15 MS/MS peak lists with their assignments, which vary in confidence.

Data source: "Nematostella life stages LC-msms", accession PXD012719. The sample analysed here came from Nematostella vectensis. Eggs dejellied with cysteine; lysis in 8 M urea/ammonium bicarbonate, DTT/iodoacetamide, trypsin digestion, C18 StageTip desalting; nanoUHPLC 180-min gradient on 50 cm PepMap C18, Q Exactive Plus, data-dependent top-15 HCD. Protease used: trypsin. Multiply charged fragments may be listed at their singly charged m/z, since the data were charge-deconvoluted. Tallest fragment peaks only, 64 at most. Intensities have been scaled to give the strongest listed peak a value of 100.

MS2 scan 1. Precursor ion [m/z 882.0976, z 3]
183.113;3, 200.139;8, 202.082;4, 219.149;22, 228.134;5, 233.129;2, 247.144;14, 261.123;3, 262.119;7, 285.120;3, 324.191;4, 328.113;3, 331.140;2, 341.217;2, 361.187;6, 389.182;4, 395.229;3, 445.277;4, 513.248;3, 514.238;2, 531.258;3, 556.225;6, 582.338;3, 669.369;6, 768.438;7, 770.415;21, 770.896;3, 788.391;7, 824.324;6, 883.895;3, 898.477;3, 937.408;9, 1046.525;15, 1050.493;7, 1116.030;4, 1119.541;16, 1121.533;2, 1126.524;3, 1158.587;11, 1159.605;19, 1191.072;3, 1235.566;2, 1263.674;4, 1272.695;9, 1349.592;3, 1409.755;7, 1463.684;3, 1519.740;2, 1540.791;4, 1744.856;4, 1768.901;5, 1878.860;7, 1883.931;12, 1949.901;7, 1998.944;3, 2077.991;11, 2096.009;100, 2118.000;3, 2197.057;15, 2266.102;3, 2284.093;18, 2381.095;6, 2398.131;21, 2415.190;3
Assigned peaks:
445.277	y4
582.338	y5
669.369	y6
768.438	y7
1046.525	y9
1159.605	y10
1272.695	y11
1409.755	y12
1540.791	y13
770.896	y13²⁺
1768.901	y15
1883.931	y16
1998.944	y17
2096.009	y18
2197.057	y19
2284.093	y20
2398.131	y21
247.144	b2
361.187	b3
200.139	y2-H2O
2077.991	y18-H2O
2381.095	y21-NH3
531.258	b5-H2O
219.149	a2
202.082	internal-NS
228.134	internal-NI
262.119	internal-FN
328.113	internal-PDD
556.225	internal-PDDLD
Candidates, best first:
  VFNSTPDDLDMHLIYDVSHNIAK: near certain
Mods: none; Elemental formula: C117H178N30O38S; Theoretical neutral mass: 2643.2639 Da; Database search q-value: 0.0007; Order not shown by the fragments: V1-F2, L9-D10, Y15-D16, N20-K23

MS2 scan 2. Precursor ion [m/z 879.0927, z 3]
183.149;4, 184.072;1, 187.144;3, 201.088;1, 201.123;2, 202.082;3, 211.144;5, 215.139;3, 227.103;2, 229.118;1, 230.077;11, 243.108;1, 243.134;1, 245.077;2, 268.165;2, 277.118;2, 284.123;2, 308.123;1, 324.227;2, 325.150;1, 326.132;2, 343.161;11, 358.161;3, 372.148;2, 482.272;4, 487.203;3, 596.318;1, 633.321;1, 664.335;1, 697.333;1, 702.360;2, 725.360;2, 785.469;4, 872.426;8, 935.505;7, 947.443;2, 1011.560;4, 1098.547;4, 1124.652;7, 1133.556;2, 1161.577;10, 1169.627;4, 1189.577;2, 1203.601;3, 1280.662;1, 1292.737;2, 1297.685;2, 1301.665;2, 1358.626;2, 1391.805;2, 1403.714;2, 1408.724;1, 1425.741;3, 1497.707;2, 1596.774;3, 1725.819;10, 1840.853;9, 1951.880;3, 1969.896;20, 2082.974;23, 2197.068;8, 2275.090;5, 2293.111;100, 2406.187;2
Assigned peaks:
935.505	y7
1497.707	y12
1596.774	y13
1725.819	y14
1840.853	y15
1969.896	y16
2082.974	y17
2293.111	y19
2406.187	y20
1203.601	y20²⁺
230.077	b2
343.161	b3
1951.880	y16-H2O
2275.090	y19-H2O
325.150	b3-H2O
326.132	b3-NH3
202.082	a2
183.149	internal-LP-CO
201.088	internal-EA
201.123	internal-DL-CO
211.144	internal-LP
215.139	internal-IE-CO
229.118	internal-DL
243.134	internal-IE
245.077	internal-ED
324.227	internal-LPL
358.161	internal-IED
487.203	internal-IEDE
Candidates, best first:
  NDLPLIEDEVQSMTDQYEALRR: very likely
Mods: none; Elemental formula: C111H179N31O41S; Theoretical neutral mass: 2634.2595 Da; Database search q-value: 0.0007; From protein: Uncharacterized protein (NEMVEDRAFT_v1g223229, A7T734); Residues: 368-389; Order not shown by the fragments: N1-D2, P4-L5, Q11-D15, Q16-R22

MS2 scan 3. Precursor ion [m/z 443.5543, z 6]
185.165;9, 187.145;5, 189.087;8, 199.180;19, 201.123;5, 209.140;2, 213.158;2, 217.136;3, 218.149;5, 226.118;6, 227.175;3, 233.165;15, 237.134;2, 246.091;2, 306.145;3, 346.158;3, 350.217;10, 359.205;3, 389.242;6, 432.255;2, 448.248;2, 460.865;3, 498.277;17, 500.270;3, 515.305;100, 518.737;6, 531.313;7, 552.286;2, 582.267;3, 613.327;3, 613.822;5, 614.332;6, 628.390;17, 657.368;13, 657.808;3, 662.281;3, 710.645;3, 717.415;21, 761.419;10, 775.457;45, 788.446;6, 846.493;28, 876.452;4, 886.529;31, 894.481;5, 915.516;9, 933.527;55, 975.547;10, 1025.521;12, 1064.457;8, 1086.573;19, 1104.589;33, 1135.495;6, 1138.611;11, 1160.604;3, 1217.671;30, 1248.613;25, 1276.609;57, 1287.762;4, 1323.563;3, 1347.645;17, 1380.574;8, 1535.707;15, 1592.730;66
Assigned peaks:
515.305	y4
628.390	y5
775.457	y6
846.493	y7
933.527	y8
213.158	b2
350.217	b3
1276.609	b11
1347.645	b12
1535.707	b14
1592.730	b15
498.277	y4-NH3
915.516	y8-H2O
552.286	y10-H2O²⁺
1160.604	y11-H2O
185.165	a2
1248.613	a11
209.140	internal-VH-CO
237.134	internal-VH
246.091	internal-MGG
306.145	internal-SAF
Candidates, best first:
  LVHVC[Carbamidomethyl]HQHGAHAMGGMSAFIPSRR: very likely
Mods: carbamidomethylation on C5; Elemental formula: C113H178N40O29S3; Theoretical neutral mass: 2655.2846 Da; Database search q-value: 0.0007; From protein: Malate synthase (NEMVEDRAFT_v1g160432, A7RM90); Residues: 310-333; Order not shown by the fragments: L1-V2, V4-H11, M13-G14, P21-R24

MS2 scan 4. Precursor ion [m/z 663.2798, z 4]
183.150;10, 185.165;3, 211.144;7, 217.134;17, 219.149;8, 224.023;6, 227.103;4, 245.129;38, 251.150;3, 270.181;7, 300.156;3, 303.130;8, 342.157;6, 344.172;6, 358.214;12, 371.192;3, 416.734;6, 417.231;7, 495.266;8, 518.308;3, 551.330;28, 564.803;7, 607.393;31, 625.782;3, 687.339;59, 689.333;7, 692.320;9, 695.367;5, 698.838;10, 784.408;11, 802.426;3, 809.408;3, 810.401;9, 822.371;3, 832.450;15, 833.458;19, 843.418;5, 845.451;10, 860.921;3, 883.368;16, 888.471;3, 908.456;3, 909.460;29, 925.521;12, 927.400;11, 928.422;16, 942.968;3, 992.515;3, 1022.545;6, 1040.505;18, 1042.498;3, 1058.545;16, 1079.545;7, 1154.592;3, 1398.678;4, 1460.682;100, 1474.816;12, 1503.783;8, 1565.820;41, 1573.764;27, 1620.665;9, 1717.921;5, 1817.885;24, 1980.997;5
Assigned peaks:
687.339	y5
344.172	y5²⁺
843.418	y7
1620.665	y15
342.157	b3
883.368	b8
Candidates, best first:
  GFHPSWGNFGDDSGGEC[Carbamidomethyl]GVPMFHR: toss-up

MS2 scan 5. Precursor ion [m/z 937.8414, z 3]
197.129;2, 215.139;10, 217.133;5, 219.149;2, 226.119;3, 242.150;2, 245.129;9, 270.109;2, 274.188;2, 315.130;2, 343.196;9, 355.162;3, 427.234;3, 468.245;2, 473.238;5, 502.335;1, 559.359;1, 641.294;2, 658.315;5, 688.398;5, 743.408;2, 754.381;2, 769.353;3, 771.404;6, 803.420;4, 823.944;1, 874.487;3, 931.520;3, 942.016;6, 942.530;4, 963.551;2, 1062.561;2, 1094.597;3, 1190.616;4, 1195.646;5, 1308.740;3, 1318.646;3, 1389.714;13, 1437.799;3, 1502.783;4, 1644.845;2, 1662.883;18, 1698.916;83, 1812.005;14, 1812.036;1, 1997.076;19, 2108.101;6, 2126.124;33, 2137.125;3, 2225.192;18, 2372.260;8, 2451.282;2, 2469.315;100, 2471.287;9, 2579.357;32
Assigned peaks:
274.188	y2
559.359	y5
688.398	y6
803.420	y7
931.520	y8
1062.561	y9
1190.616	y10
1389.714	y12
1502.783	y13
1698.916	y15
1812.005	y16
942.016	y17²⁺
1997.076	y18
2126.124	y19
2225.192	y20
2372.260	y21
2469.315	y22
215.139	b2
343.196	b3
2108.101	y19-H2O
2451.282	y22-H2O
2579.357	y23-H2O
197.129	b2-H2O
217.133	internal-PF-CO
226.119	internal-QP
242.150	internal-LQ
245.129	internal-PF
315.130	internal-ENA
473.238	internal-PFVE
658.315	internal-PFVENA
Candidates, best first:
  TLQPFVENALPVIAQQMKDESVVVR: near certain
Mods: none; Elemental formula: C125H207N33O38S; Theoretical neutral mass: 2810.5001 Da; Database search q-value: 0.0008; From protein: Importin N-terminal domain-containing protein (NEMVEDRAFT_v1g182805, A7RWP4); Residues: 400-424; Order not shown by the fragments: T1-L2, P11-V12, A14-Q15, S21-V23, V24-R25

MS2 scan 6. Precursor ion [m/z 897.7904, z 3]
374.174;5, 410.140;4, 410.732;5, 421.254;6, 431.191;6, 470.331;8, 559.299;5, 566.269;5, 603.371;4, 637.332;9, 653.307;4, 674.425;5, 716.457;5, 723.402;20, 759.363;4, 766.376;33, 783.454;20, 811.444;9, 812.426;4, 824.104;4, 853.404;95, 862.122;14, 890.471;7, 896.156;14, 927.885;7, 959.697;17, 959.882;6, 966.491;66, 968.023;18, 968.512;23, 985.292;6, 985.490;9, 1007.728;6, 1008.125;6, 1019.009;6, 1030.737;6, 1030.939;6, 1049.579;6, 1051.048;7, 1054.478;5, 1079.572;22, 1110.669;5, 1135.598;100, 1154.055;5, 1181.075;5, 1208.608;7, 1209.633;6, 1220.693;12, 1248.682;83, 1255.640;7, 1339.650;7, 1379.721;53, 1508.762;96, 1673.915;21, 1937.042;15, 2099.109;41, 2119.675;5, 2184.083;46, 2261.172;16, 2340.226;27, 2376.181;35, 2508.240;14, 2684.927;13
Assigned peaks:
470.331	y4
674.425	y6
1110.669	y10
1673.915	y15
968.023	y17²⁺
2261.172	y19
2376.181	y20
431.191	b4
603.371	y11-H2O²⁺
Candidates, best first:
  IAMDYYNFSSEFLSIVHGFPLIK: very likely
Mods: none; Elemental formula: C129H187N27O34S; Theoretical neutral mass: 2690.3454 Da; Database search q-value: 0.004; From protein: tRNA (adenine(58)-N(1))-methyltransferase non-catalytic subunit TRM6 (NEMVEDRAFT_v1g119805, A7SIP3); Residues: 226-248; Order not shown by the fragments: I1-M3, N7-F8, S9-L13, S14-H17, G18-F19, P20-K23

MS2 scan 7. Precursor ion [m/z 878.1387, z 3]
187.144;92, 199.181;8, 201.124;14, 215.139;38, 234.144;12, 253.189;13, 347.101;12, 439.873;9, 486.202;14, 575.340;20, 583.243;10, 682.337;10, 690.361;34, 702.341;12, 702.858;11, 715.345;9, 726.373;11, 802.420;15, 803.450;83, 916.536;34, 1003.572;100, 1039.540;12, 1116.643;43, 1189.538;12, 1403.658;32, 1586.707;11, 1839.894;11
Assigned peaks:
187.144	y3²⁺
575.340	y5
690.361	y6
803.450	y7
916.536	y8
1003.572	y9
1116.643	y10
215.139	b2
715.345	b6
1403.658	b12
702.341	b12²⁺
201.124	internal-LS
347.101	internal-C[Carbamidomethyl]GE
Candidates, best first:
  TIEEELKTIC[Carbamidomethyl]GEILSLLDDSLIK: very likely
Mods: carbamidomethylation on C10; Elemental formula: C115H198N26O41S; Theoretical neutral mass: 2631.3929 Da; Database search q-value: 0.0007; From protein: 14-3-3 domain-containing protein (NEMVEDRAFT_v1g104509, A7S4S2); Residues: 89-111; Order not shown by the fragments: T1-I2, E3-L6, K7-E12, D19-S20, L21-K23

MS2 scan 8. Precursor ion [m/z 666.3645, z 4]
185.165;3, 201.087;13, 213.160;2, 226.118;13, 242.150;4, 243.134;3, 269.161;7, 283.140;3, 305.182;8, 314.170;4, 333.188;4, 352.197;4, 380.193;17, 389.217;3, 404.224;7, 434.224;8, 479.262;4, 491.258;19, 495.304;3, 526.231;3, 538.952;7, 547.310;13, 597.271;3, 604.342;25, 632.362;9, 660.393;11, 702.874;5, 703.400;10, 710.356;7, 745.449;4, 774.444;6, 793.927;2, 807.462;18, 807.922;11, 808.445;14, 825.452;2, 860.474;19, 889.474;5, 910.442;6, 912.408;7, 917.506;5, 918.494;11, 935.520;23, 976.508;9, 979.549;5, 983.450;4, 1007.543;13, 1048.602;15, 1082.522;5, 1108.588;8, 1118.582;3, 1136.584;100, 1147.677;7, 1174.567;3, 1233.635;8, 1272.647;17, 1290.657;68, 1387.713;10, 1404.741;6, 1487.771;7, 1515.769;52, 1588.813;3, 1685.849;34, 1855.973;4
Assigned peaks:
305.182	y3
434.224	y4
547.310	y5
660.393	y6
807.462	y7
935.520	y8
1048.602	y9
1147.677	y10
495.304	b5
632.362	b6
745.449	b7
860.474	b8
1007.543	b9
1136.584	b10
1233.635	b11
1290.657	b12
1387.713	b13
1515.769	b14
807.922	b15²⁺
538.952	b15³⁺
1855.973	b17
917.506	y8-H2O
918.494	y8-NH3
1118.582	b10-H2O
1272.647	b12-H2O
979.549	a9
1108.588	a10
1487.771	a14
185.165	internal-VL-CO
213.160	internal-VL
226.118	internal-PQ
242.150	internal-LQ
243.134	internal-LE
283.140	internal-GPQ
380.193	internal-PGPQ
389.217	internal-LQF
479.262	internal-PGPQV
Candidates, best first:
  RGPLAHLDFEPGPQVLQFILESAK: near certain
Mods: none; Elemental formula: C123H192N32O34; Theoretical neutral mass: 2661.4279 Da; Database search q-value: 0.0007; From protein: NEDD8-activating enzyme E1 catalytic subunit (NEMVEDRAFT_v1g103714, A7S3Z1); Residues: 20-43; Order not shown by the fragments: R1-A5, S22-K24

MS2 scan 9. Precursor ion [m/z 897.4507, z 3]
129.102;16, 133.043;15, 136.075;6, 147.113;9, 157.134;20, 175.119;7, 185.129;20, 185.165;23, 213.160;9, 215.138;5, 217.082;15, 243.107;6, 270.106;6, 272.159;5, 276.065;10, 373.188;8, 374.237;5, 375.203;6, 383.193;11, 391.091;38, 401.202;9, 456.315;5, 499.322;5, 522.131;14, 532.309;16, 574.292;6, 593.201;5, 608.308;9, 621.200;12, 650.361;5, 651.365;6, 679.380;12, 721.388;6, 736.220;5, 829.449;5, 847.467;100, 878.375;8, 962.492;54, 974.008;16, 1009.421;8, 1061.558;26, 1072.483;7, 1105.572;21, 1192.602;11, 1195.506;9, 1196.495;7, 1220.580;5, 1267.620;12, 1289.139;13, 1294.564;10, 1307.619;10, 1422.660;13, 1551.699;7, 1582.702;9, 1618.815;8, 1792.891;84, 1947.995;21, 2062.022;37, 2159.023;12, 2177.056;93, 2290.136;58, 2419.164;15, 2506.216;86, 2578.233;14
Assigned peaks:
175.119	y1
608.308	y5
721.388	y6
1105.572	y9
1220.580	y10
1618.815	y13
974.008	y16²⁺
2062.022	y17
2177.056	y18
2290.136	y19
2419.164	y20
2506.216	y21
1289.139	y22²⁺
185.129	b2
272.159	b3
401.202	b4
2159.023	y18-H2O
383.193	b4-H2O
157.134	a2
Candidates, best first:
  IASEIDDTNIRLEDQQQINTFAR: near certain
Mods: none; Elemental formula: C113H184N34O42; Theoretical neutral mass: 2689.3307 Da; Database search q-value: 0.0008; From protein: Prefoldin subunit 4 (NEMVEDRAFT_v1g174565, A7SUS0); Residues: 8-30; Order not shown by the fragments: T8-I10, R11-E13, N19-A22

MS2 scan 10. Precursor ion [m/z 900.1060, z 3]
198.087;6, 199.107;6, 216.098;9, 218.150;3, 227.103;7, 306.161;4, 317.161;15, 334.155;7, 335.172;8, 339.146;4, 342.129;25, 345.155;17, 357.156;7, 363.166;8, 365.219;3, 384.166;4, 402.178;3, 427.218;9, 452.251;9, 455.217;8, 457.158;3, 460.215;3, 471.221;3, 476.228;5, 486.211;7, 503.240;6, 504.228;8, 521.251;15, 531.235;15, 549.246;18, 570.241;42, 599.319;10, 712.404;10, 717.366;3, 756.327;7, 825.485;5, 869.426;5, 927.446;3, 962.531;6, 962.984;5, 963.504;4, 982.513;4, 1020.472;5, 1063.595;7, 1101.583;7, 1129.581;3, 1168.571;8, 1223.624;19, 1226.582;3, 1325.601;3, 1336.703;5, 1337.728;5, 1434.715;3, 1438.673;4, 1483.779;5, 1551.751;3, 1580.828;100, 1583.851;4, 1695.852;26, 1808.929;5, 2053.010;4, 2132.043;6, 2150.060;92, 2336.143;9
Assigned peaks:
218.150	y2
365.219	y3
452.251	y4
599.319	y5
712.404	y6
825.485	y7
1063.595	y9
1223.624	y10
1336.703	y11
1483.779	y12
1580.828	y13
1695.852	y14
1808.929	y15
2053.010	y17
2150.060	y18
2336.143	y19
1168.571	y19²⁺
216.098	b3
363.166	b4
549.246	b5
2132.043	y18-H2O
198.087	b3-H2O
345.155	b4-H2O
531.235	b5-H2O
335.172	a4
521.251	a5
199.107	internal-PE-CO
227.103	internal-PE
306.161	internal-FW-CO
334.155	internal-FW
342.129	internal-PED
455.217	internal-PEDI
570.241	internal-PEDID
Candidates, best first:
  GGTFWPEDIDPFLC[Carbamidomethyl]THILFSFAK: near certain
Mods: carbamidomethylation on C14; Elemental formula: C129H180N28O34S; Theoretical neutral mass: 2697.2937 Da; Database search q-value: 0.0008; Order not shown by the fragments: G1-T3, E7-D8, T15-H16, A22-K23

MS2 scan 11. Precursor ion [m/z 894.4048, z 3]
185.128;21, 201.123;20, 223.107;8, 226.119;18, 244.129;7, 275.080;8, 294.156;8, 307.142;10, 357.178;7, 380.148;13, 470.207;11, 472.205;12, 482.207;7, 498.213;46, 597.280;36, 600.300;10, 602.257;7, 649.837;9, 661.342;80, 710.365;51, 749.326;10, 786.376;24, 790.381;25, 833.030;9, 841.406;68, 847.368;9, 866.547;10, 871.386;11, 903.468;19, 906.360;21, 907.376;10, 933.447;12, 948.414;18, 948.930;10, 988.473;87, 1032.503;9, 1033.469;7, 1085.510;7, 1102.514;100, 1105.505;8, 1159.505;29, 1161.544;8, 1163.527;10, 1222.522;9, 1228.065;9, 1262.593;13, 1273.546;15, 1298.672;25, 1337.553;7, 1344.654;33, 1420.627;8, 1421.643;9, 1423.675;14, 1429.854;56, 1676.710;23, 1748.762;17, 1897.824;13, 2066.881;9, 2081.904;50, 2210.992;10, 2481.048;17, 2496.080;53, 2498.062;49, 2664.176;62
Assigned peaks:
498.213	y3
597.280	y4
710.365	y5
841.406	y6
988.473	y7
1102.514	y8
1344.654	y10
1748.762	y13
948.414	y14²⁺
2081.904	y15
1105.505	y16²⁺
833.030	y19³⁺
185.128	b2
357.178	b4
472.205	b5
600.300	b6
786.376	b7
933.447	b8
1222.522	b10
1337.553	b11
847.368	b14²⁺
1676.710	b14-NH3
244.129	internal-DK
Candidates, best first:
  AIGDDKWFC[Carbamidomethyl]EDNKNFMLVYC[Carbamidomethyl]R: near certain
Mods: carbamidomethylation on C9 and carbamidomethylation on C20; Elemental formula: C118H173N31O35S3; Theoretical neutral mass: 2680.1872 Da; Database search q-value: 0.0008; From protein: ShKT domain-containing protein (NEMVEDRAFT_v1g233799, A7T1A9); Residues: 40-60; Order not shown by the fragments: A1-I2, G3-D4, C9-E10, N12-K13, Y19-R21

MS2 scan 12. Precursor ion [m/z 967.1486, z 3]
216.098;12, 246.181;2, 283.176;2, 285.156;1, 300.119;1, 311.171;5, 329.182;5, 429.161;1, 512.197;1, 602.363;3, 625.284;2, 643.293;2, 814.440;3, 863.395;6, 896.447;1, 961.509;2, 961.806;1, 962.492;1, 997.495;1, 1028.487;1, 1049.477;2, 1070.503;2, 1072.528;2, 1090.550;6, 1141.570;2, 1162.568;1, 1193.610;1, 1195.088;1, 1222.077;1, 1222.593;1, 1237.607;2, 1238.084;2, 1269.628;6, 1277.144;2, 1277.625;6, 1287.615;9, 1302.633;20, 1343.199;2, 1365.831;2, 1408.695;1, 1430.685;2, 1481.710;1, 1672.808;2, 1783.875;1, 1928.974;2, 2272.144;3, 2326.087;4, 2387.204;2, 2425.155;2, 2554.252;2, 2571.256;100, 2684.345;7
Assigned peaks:
246.181	y2
602.363	y5
814.440	y7
961.509	y8
1090.550	y9
1302.633	y11
1430.685	y12
1672.808	y14
1928.974	y16
2272.144	y19
1237.607	y21²⁺
2571.256	y22
2684.345	y23
216.098	b2
329.182	b3
2554.252	y22-NH3
1277.625	y22-NH3²⁺
311.171	b3-H2O
896.447	b16-H2O²⁺
300.119	internal-PSD
429.161	internal-PSDE
643.293	internal-PSDETI
Candidates, best first:
  NTLPSDETIKQELQPDEFPDRAEVK: near certain
Mods: none; Elemental formula: C125H199N33O46; Theoretical neutral mass: 2898.4247 Da; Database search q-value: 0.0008; From protein: Thypedin (NEMVEDRAFT_v1g238389, A7RHW3); Residues: 29-53; Order not shown by the fragments: N1-T2, S5-D6, E7-I9, K10-Q11, E12-L13, P15-D16, P19-D20, R21-E23, V24-K25

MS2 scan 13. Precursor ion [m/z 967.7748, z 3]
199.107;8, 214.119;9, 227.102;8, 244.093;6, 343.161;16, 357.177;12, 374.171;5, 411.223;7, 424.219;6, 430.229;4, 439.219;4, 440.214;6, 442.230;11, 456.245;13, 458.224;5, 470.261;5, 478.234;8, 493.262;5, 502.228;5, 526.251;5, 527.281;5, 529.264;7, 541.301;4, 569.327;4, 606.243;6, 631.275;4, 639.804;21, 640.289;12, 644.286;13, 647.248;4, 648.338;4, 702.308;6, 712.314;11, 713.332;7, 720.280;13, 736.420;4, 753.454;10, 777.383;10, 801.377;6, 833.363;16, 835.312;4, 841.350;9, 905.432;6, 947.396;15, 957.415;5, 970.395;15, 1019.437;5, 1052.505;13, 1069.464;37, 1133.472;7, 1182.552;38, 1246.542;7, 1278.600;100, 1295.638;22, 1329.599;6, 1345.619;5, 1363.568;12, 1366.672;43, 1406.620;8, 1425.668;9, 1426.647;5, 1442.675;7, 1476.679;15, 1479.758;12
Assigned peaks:
478.234	y4
648.338	y6
777.383	y7
905.432	y8
1052.505	y9
1278.600	y11
639.804	y11²⁺
1425.668	y12
713.332	y12²⁺
458.224	b5
529.264	b6
644.286	b7
957.415	b10
1363.568	b13
1406.620	y25-H2O²⁺
440.214	b5-H2O
430.229	a5
357.177	internal-ENL
374.171	internal-FPE
502.228	internal-PEFQ
606.243	internal-PSEYE
631.275	internal-PEFQE
702.308	internal-PEFQEA
720.280	internal-PSEYEN
Candidates, best first:
  AADSLADPSEYENLFPEFQEAVMAEK: very likely
Mods: none; Elemental formula: C128H189N29O46S; Theoretical neutral mass: 2900.3062 Da; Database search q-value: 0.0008; From protein: Coatomer subunit beta' (NEMVEDRAFT_v1g239070, A7RL77); Residues: 783-808; Order not shown by the fragments: A1-L5, P8-E10, Y11-N13, P16-E17, A21-V22, M23-K26

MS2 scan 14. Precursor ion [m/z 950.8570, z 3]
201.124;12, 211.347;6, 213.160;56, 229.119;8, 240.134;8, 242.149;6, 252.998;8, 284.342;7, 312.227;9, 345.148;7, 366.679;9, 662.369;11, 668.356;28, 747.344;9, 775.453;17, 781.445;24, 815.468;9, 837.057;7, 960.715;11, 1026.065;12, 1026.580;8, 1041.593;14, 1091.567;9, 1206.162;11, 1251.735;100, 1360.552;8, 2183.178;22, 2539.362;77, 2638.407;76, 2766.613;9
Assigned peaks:
668.356	y6
781.445	y7
1041.593	y9
1251.735	y11
1026.065	y18²⁺
2539.362	y22
2638.407	y23
213.160	b2
312.227	b3
2183.178	b19
201.124	internal-VE-CO
229.119	internal-VE
Candidates, best first:
  VLVEDIMTQAEEKLPIFILYGSTIK: very likely
Mods: none; Elemental formula: C132H216N28O39S; Theoretical neutral mass: 2849.5500 Da; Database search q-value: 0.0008; From protein: VPS10 domain-containing protein (NEMVEDRAFT_v1g242499, A7S315); Order not shown by the fragments: V1-L2, E4-M7, T8-L14, P15-I16, F17-I18, Y20-K25

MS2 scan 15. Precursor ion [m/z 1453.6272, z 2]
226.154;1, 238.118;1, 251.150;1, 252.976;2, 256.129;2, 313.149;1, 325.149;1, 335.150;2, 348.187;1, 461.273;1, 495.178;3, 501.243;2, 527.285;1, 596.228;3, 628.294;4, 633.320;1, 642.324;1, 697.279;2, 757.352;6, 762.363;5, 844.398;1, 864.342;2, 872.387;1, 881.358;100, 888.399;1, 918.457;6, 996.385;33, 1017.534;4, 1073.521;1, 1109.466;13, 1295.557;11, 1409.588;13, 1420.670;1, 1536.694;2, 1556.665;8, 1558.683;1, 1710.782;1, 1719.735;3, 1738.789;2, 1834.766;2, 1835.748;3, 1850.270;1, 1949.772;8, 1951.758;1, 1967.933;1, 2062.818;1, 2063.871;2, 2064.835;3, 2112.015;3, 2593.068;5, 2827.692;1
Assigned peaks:
335.150	y2
495.178	y3
596.228	y4
697.279	y5
881.358	y7
996.385	y8
1109.466	y9
1295.557	y10
1409.588	y11
1556.665	y12
1719.735	y13
1834.766	y14
1949.772	y15
844.398	b8
864.342	y7-NH3
238.118	internal-PAS-H2O
256.129	internal-PAS
642.324	internal-PASSWL
Candidates, best first:
  IAMPASSWLDDYFNWIDPSTTC[Carbamidomethyl]C[Carbamidomethyl]R: near certain
Mods: carbamidomethylation on C22 and carbamidomethylation on C23; Elemental formula: C128H184N32O40S3; Theoretical neutral mass: 2905.2510 Da; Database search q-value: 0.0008; From protein: SSD domain-containing protein (NEMVEDRAFT_v1g99833, A7S0G1); Residues: 925-948; Order not shown by the fragments: I1-W8, P18-S19, C23-R24